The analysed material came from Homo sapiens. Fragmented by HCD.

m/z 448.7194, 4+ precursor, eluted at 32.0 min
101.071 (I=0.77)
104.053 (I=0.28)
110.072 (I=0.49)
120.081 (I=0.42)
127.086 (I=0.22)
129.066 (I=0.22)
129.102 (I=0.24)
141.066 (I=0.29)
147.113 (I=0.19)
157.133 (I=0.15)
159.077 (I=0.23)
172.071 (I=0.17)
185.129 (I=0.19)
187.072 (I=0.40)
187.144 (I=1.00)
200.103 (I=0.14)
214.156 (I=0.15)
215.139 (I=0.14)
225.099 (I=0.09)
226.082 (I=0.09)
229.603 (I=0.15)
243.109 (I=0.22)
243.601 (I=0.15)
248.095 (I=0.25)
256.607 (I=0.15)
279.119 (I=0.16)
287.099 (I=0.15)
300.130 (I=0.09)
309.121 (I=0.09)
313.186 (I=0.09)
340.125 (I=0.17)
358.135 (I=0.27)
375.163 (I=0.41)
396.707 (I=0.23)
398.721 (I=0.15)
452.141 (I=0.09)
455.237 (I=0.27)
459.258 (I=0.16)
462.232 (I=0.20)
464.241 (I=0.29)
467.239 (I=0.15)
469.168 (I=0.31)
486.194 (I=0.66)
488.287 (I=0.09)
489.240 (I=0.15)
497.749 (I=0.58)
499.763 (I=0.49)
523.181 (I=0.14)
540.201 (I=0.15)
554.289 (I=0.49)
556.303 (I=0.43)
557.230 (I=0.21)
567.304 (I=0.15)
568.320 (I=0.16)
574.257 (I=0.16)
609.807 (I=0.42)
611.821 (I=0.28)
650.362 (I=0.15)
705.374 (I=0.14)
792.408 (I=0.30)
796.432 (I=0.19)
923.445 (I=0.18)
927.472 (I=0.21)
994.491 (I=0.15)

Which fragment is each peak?
101.071 Q immonium, 486.194 b5, 497.749 y9++, 554.289 y10++, 110.072 H immonium, 609.807 y11-NH3++, 187.072 b2, 469.168 b5-NH3, 792.408 y7, 104.053 M immonium, 358.135 b4, 455.237 y4, 129.102 y1-H2O, 159.077 a2, 396.707 y7++, 243.109 internal NQ, 557.230 b6, 462.232 y8++, 147.113 y1, 185.129 internal LA, 923.445 y8, 340.125 b4-H2O, 172.071 internal GN, 568.320 y5, 157.133 internal LA-CO, 994.491 y9, 540.201 b6-NH3, 287.099 internal DGN, 489.240 y9-NH3++, 705.374 y6, 200.103 internal QA, 313.186 internal AQL, 300.130 internal GNQ, 226.082 b3-H2O, 225.099 internal SH

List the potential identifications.
ADGNQAQLAMSHLNGHK (prob. 99%)

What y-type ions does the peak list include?
y1, y4, y5, y6, y7, y8, y9 and y10.

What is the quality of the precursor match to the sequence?
The m/z calculates to 448.7193, so the error is +0.2 ppm.